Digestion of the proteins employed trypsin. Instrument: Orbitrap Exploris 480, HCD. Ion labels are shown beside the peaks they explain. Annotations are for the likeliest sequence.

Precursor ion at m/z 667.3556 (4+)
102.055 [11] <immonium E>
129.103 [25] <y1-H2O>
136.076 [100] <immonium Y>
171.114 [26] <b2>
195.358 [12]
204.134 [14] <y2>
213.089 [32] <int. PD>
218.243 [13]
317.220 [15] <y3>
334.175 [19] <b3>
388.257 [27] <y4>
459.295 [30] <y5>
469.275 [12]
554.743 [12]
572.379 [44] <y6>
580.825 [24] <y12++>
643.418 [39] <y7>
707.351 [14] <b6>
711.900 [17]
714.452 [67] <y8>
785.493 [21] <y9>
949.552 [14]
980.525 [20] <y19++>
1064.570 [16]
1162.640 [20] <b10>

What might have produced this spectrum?
VAYMELVKEVTNEPDYAAALAALGK (confidence 99%)

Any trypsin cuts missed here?
No cut occurred after K8, so the count is 1.

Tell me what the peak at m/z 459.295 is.
m/z 459.295 is identified as y5, representing the last 5 residues (AALGK), charge 1+.

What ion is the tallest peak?
You are looking at immonium Y at m/z 136.076, which corresponds to the immonium ion of tyrosine.

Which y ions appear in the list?
y2, y3, y4, y5, y6, y7, y8, y9, y12 and y19.